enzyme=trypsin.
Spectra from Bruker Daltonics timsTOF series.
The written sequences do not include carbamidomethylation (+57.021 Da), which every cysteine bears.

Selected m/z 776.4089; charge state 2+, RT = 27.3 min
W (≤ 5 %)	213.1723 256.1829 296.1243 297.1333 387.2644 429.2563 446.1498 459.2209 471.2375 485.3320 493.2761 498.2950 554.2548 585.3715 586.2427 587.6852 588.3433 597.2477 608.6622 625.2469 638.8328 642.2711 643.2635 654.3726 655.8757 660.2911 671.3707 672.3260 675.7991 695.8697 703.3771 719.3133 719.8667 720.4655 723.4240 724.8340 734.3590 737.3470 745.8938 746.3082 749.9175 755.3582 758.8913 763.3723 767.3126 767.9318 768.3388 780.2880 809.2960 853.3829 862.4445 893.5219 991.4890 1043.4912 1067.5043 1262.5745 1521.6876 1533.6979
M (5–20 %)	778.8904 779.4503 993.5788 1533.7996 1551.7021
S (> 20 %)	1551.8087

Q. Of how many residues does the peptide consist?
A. Length: 14 residues.

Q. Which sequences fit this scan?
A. EDNSLTIGHTPLVR
Conf.: firm, 99%

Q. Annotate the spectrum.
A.
585.3715	y5
779.4503	y7
993.5788	y9
654.3726	y12^2
446.1498	b4
588.3433	y11-H2O^2
703.3771	y13-NH3^2
642.2711	b6-H2O
755.3582	b7-H2O
1551.8087	precursor

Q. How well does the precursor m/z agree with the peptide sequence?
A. Expected m/z 776.4099; deviation -1.3 ppm.

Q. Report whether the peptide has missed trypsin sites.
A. Zero missed sites.

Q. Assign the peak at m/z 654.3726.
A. Identity of m/z 654.3726: y12^2 - the last 12 residues (NSLTIGHTPLVR), charge 2+.

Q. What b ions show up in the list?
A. b4.